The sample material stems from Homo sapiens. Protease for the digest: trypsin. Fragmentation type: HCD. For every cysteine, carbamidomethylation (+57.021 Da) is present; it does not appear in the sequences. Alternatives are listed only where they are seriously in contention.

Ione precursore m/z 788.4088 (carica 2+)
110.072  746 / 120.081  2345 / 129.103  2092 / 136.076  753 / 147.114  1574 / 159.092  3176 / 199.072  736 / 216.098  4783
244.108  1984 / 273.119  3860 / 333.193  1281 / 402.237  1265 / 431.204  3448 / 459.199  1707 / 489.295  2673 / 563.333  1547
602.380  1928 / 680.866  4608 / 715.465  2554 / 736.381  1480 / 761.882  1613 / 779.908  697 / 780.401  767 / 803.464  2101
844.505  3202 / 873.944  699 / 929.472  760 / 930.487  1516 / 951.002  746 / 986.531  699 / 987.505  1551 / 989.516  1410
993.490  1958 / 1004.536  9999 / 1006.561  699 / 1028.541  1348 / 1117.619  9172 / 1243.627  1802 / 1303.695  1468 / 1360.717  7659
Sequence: SQGWLCELLRWK
Conf.: 99%
Competing matches: none found
Theoretical neutral mass: 1574.8028 Da | Error: +0.2 ppm | Matched intensity: 79% | Measured neutral mass: 1574.803 Da
Assignments: y1-18 = 129.103, y1 = 147.114, imm. W = 159.092, b2-17 = 199.072, b2 = 216.098, int. GW = 244.108, b3 = 273.119, y2 = 333.193, a4 = 431.204, b4 = 459.199, y3 = 489.295, y4 = 602.380, y10^2 = 680.866, y5 = 715.465, y11-17^2 = 736.381, p-17^2 = 779.908, y6 = 844.505, y7-18 = 986.531, y7-17 = 987.505, y7 = 1004.536, y8 = 1117.619, b10 = 1243.627, y9 = 1303.695, y10 = 1360.717